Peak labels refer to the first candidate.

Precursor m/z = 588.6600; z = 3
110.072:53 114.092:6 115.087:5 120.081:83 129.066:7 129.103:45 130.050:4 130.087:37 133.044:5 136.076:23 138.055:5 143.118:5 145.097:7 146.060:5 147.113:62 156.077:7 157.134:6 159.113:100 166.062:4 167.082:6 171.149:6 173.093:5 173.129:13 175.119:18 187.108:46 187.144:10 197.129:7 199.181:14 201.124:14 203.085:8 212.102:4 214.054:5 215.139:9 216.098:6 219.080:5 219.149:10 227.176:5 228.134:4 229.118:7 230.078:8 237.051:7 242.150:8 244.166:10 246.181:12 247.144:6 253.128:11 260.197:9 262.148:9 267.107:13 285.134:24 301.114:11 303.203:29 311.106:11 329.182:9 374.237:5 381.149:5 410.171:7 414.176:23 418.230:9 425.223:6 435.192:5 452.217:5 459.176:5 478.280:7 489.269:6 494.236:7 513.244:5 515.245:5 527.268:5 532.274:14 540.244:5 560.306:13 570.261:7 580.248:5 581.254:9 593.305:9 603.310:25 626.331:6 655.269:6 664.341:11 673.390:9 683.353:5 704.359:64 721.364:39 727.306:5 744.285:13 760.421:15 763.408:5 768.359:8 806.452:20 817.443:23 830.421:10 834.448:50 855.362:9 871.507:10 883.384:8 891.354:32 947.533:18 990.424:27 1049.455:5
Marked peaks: {"704.359": "y7", "147.113": "y1", "110.072": "immonium H", "834.448": "b9", "129.103": "y1-H2O", "721.364": "b8", "130.087": "y1-NH3", "303.203": "y3", "603.310": "y6", "817.443": "y8", "806.452": "a9", "947.533": "b10", "532.274": "y5", "246.181": "y2", "301.114": "int(AND)", "664.341": "b7", "418.230": "y4", "593.305": "b6", "242.150": "b3", "478.280": "b5", "115.087": "a2", "515.245": "y5-NH3"}
Top hit: AAVVHDAGLLITANDGVK
Reliability: almost certain
Modified residues: none
Molecular formula: C77H130N22O25
Order not fixed by the main ion series: A1-V3, V4-H5

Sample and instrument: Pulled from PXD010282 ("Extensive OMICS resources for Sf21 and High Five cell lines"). The study covers Spodoptera frugiperda and Trichoplusia ni. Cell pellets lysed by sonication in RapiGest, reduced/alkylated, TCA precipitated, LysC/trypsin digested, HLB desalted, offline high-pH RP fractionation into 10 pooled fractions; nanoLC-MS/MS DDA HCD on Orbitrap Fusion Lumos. Sample details: strain: Sf21; material: cells; extract: tryptic peptides, high pH reversed-phase prefractionated; method: MaxQuant Andromeda peak list, HCD FTMS. For digestion, trypsin was used. The peak lists were processed by MaxQuant, which moves fragments of known charge to their 1+ m/z.